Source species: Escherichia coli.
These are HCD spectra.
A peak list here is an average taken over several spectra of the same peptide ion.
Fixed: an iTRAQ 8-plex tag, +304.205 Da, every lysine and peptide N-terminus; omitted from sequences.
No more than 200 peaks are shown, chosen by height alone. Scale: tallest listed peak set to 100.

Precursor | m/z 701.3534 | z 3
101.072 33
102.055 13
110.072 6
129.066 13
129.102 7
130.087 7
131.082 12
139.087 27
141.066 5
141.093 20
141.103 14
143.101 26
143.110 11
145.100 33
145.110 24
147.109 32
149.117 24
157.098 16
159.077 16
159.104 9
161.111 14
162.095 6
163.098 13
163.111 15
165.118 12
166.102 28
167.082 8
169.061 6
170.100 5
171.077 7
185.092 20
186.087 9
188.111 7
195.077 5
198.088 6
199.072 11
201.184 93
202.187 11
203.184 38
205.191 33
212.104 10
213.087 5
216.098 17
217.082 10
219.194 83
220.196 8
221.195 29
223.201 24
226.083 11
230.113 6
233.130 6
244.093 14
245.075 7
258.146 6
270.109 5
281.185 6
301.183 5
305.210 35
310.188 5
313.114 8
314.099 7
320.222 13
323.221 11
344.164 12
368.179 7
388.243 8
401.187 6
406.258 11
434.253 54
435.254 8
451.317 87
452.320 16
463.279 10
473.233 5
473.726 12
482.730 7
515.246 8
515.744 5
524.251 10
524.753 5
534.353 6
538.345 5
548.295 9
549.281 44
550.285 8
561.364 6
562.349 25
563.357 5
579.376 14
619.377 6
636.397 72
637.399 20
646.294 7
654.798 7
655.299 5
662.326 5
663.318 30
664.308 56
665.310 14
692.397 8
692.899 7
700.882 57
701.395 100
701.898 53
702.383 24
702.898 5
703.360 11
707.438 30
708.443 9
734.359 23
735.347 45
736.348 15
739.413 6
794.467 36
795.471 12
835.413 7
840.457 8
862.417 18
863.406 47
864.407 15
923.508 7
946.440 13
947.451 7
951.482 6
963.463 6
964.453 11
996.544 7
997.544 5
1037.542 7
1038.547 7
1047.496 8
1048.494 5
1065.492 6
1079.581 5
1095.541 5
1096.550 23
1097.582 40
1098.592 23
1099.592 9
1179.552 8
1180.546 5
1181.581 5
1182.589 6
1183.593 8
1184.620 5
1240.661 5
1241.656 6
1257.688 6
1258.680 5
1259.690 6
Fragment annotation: 451.317 = y1 +K; 579.376 = y2 +Q; 636.397 = y3 +G; 707.438 = y4 +A; 794.467 = y5 +S; 923.508 = y6 +E; 1037.542 = y7 +N; 434.253 = b1 +E; 549.281 = b2 +N[Deamidated]; 664.308 = b3 +N[Deamidated]; 735.347 = b4 +A; 863.406 = b5 +Q; 964.453 = b6 +T; 1065.492 = b7 +T; 1179.552 = b8 +N; 561.364 = y2-H2O; 562.349 = y2-NH3; 619.377 = y3-NH3; 310.188 = y3-NH3++; 646.294 = b3-H2O; 946.440 = b6-H2O; 1047.496 = b7-H2O; 406.258 = a1; 835.413 = a5; 198.088 = internal SAG-H2O; 216.098 = internal SAG; 101.072 = Q immonium; 102.055 = E immonium; 305.210 = cleaved tag; 435.254 = b1 isotope; 452.320 = y1 isotope; 550.285 = b2 isotope; 563.357 = y2-NH3 isotope; 637.399 = y3 isotope; 665.310 = b3 isotope; 708.443 = y4 isotope; 736.348 = b4 isotope; 795.471 = y5 isotope; 864.407 = b5 isotope; 947.451 = b6-H2O isotope; 1038.547 = y7 isotope; 1048.494 = b7-H2O isotope; 1180.546 = b8 isotope
Candidate peptides:
* EN[Deamidated]N[Deamidated]AQTTNESAGQK [99%]
Modified residues: deamidation on N2 and deamidation on N3 | Elemental formula: C71[13C]14H140N24[15N]2O35 | Theoretical neutral mass: 2101.0385 Da | Share of listed intensity explained: 35% | Bond coverage: 13 of 13 | Source protein: Osmotically-inducible protein Y (osmY, P0AFH8) | Taxon: Escherichia coli | Order not fixed by the main ion series: none